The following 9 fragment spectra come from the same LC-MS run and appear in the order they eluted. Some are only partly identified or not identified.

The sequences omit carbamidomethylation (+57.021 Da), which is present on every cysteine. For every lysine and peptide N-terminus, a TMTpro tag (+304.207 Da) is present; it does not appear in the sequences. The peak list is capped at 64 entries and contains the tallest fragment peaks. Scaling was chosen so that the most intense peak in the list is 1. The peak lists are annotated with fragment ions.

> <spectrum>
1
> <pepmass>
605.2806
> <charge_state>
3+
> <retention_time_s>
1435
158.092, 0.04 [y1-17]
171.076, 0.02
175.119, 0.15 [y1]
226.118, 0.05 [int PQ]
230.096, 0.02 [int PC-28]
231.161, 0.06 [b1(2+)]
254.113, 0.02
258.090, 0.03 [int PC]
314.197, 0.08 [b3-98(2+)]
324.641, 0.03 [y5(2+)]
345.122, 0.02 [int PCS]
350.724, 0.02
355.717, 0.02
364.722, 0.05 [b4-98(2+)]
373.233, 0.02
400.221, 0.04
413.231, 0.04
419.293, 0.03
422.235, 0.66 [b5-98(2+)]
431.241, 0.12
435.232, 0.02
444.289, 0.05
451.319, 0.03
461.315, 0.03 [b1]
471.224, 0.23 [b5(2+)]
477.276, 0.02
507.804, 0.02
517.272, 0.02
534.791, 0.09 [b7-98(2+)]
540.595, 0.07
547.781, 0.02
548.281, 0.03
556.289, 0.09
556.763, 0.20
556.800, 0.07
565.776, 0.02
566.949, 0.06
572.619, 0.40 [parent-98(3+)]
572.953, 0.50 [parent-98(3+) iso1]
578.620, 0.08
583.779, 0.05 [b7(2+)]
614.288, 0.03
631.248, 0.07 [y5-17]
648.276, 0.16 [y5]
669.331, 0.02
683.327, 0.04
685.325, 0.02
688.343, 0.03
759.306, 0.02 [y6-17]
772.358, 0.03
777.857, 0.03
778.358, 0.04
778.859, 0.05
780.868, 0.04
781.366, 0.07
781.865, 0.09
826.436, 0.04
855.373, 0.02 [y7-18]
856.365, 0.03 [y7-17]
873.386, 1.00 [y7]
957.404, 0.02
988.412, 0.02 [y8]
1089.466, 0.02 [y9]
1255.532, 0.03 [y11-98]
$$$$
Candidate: RPS[Phospho]TDPQPCSER
ID confidence: 95%
Bonds covered: 6 of 11
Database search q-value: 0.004

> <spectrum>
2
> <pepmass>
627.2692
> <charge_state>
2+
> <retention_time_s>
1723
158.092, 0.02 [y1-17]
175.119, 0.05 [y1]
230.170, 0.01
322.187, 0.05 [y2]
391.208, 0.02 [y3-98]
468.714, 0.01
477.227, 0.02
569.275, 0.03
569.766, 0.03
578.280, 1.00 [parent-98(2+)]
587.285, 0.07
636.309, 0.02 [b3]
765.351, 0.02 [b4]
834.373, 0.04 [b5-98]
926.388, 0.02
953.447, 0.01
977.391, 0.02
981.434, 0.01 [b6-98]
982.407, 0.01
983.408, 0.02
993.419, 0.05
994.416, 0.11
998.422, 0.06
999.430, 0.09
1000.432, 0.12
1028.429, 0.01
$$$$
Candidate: GCNES[Phospho]FR
ID confidence: 99%
Bonds covered: 4 of 6
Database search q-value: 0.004

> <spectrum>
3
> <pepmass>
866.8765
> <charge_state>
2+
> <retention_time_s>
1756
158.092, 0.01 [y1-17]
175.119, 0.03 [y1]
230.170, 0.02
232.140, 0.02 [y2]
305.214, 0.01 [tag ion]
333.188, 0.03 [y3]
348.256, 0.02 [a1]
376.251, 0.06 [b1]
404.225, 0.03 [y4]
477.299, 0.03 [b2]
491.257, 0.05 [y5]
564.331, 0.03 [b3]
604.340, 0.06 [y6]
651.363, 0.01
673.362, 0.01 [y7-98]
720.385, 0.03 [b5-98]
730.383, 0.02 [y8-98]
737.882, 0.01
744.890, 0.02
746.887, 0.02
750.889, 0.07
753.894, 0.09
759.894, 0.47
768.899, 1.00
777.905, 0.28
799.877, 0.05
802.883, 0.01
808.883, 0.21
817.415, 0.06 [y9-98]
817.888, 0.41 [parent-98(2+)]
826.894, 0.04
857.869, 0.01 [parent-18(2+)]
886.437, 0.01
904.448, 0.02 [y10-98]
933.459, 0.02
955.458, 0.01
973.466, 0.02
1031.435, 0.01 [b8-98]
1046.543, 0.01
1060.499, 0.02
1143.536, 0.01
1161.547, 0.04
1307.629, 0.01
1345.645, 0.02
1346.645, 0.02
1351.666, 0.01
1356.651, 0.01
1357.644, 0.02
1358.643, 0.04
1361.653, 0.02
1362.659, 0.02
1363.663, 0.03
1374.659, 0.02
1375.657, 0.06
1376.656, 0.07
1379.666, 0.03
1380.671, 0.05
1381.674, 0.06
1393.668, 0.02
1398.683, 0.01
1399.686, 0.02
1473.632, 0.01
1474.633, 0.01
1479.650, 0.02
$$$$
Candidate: ATSS[Phospho]SSGS[Phospho]LSATGR
ID confidence: 45%
Next best: ATSSS[Phospho]SGS[Phospho]LSATGR (45%)
Same sequence; the site is what is uncertain.

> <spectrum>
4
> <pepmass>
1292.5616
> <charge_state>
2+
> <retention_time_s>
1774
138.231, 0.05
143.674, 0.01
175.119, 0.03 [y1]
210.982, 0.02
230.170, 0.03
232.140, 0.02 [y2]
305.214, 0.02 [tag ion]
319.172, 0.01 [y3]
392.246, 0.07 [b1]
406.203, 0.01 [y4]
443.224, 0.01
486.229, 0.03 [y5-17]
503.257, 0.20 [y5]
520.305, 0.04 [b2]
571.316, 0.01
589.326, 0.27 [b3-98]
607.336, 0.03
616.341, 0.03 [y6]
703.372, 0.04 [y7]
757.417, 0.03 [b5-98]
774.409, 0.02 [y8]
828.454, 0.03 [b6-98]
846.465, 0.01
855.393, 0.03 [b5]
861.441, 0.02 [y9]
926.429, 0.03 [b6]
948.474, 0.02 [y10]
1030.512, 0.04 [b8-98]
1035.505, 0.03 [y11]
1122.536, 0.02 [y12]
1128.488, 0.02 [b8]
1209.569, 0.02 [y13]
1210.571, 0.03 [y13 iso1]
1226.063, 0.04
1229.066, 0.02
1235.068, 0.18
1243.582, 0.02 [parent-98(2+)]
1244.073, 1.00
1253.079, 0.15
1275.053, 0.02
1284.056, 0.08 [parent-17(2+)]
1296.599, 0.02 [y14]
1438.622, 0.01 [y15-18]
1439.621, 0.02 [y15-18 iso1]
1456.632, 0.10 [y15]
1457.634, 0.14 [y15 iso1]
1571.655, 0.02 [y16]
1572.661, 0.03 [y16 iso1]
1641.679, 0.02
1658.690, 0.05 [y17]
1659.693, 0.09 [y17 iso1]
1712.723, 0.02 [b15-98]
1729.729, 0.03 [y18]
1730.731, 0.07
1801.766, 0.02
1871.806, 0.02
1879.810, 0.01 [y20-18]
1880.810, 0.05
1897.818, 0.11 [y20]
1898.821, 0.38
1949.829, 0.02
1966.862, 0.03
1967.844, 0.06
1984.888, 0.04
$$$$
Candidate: SQS[Phospho]PAASDCSSSSSSASLPSSGR
ID confidence: 99%
Bonds covered: 21 of 22
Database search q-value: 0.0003

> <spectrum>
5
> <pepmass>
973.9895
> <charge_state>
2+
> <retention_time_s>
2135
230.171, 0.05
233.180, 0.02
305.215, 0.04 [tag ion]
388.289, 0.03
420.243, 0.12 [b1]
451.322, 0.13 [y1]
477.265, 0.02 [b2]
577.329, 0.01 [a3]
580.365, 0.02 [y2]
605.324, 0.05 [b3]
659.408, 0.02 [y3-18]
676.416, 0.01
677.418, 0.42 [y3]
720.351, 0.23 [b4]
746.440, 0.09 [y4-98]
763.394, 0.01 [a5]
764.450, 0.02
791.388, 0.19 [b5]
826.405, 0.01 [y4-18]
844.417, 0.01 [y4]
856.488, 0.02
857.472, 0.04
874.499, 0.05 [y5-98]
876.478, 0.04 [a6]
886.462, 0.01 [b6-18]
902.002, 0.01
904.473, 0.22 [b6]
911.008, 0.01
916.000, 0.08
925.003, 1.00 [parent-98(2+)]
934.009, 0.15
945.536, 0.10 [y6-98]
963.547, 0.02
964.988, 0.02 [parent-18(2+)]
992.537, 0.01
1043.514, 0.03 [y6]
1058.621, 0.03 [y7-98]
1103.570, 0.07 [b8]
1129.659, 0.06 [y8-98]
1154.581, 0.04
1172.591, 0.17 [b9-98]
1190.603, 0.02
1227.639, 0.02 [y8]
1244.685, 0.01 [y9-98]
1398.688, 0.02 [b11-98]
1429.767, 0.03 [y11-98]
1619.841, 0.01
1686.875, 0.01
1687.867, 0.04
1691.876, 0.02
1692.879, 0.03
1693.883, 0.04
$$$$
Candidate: DGQDAIAQS[Phospho]PEK
ID confidence: 99%
Bonds covered: 10 of 11
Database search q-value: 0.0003

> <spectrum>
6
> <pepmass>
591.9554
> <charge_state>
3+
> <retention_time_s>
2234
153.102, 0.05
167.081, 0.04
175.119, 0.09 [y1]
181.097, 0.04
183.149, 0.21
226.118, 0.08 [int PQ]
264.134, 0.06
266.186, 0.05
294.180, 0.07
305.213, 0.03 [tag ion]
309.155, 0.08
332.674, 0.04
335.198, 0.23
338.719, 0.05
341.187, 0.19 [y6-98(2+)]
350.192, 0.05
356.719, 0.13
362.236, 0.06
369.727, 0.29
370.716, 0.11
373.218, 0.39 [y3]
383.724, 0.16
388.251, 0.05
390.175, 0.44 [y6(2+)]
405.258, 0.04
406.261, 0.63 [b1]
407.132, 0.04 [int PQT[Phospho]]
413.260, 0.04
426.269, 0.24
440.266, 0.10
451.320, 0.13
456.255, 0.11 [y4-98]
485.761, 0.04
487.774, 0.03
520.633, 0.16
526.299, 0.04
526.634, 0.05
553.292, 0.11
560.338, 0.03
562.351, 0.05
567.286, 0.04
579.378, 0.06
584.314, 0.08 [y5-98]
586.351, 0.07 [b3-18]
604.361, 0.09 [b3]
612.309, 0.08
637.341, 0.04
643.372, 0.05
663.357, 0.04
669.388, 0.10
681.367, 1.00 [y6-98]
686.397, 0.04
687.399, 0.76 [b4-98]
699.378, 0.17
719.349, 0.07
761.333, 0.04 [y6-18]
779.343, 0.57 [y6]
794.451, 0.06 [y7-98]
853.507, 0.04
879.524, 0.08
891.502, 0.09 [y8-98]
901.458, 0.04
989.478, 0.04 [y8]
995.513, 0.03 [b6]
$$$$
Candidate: TPTT[Phospho]PLPQT[Phospho]PTR
ID confidence: 98%
Bonds covered: 6 of 11
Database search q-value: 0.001

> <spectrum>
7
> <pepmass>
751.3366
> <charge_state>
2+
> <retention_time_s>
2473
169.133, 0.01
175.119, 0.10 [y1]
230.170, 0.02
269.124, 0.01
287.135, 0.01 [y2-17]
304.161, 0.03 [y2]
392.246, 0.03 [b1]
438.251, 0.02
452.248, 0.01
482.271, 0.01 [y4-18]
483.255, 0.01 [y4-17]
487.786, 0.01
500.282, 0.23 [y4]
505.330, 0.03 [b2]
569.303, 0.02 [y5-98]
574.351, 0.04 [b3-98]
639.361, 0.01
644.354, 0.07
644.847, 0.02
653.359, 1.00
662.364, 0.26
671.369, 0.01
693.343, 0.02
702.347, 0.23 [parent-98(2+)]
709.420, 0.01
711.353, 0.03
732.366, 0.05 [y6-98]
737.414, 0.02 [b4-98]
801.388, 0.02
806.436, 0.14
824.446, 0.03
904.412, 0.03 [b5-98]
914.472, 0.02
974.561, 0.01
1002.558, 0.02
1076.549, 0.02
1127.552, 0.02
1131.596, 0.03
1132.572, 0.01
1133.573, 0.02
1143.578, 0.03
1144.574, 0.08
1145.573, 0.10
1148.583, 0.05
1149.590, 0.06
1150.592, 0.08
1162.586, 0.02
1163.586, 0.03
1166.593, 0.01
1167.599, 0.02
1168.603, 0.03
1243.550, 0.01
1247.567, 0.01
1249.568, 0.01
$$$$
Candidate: SLS[Phospho]YS[Phospho]PVER
ID confidence: 99%
Bonds covered: 5 of 8
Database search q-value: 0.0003

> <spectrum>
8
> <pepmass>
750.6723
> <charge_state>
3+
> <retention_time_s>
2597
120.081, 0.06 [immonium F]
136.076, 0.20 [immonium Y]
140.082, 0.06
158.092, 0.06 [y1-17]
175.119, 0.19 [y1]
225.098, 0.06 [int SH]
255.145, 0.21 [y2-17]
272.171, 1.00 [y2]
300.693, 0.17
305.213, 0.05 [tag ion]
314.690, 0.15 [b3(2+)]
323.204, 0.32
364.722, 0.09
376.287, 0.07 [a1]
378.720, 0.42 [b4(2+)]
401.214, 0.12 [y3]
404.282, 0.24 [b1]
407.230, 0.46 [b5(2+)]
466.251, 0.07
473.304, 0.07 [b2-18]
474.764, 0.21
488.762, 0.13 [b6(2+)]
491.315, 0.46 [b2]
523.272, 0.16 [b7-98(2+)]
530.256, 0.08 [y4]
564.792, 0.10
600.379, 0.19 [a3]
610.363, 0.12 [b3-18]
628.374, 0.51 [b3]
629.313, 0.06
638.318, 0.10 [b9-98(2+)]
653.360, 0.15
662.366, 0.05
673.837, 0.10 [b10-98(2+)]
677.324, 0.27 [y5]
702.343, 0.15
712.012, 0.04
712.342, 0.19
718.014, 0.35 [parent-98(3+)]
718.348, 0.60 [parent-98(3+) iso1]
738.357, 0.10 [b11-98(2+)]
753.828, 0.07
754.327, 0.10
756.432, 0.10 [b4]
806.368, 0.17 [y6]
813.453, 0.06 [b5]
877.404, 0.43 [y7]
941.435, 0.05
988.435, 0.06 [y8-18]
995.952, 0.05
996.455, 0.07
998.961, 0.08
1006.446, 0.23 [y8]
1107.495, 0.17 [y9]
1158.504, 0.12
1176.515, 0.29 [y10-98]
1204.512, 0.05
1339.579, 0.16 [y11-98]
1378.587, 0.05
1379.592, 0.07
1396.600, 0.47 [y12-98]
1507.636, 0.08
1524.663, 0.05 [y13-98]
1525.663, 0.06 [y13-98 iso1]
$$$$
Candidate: VSHQGYS[Phospho]TEAEFEEPR
ID confidence: 99%
Bonds covered: 15 of 15
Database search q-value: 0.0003

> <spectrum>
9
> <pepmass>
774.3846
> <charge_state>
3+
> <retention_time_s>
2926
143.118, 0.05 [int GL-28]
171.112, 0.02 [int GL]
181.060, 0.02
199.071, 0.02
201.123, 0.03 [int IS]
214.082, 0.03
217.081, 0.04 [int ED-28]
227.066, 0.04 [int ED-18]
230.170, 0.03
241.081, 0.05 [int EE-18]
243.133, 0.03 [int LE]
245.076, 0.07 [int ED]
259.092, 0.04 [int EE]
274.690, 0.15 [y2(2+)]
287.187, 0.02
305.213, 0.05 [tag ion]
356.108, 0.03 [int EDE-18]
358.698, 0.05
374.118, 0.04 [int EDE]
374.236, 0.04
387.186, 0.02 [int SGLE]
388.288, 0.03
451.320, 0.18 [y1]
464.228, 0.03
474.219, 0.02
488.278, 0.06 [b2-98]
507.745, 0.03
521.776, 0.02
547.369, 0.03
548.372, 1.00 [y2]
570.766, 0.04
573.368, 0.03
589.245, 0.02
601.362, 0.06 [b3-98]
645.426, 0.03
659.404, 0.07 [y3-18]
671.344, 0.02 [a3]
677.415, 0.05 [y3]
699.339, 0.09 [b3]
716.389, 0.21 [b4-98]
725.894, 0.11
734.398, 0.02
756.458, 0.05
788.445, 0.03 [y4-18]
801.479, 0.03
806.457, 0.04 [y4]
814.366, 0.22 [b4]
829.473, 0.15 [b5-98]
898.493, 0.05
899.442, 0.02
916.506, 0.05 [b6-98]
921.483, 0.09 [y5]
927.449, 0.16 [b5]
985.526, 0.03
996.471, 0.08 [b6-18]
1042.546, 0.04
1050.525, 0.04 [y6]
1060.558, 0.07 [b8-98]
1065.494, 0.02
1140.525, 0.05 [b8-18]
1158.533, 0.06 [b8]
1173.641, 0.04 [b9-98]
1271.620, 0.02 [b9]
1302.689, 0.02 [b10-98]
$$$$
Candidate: S[Phospho]NIDISSGLEDEEPK
ID confidence: 99%
Bonds covered: 10 of 14
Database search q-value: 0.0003

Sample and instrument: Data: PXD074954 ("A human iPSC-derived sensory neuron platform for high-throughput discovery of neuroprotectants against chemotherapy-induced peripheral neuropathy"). Origin (species): Homo sapiens. SDS lysis, reduction/alkylation, methanol/chloroform precipitation, Lys-C/trypsin digestion, Fe-NTA phosphopeptide enrichment, TMTpro 18plex labelling, high-pH reversed-phase fractionation into 24 fractions, LC-MS/MS on Orbitrap Ascend. The sample: run type: fraction series; extract: Fe-NTA phosphopeptide enrichment; fraction: 7. Proteins were digested with trypsin. Fragment spectra were generated by HCD and measured on Orbitrap Ascend.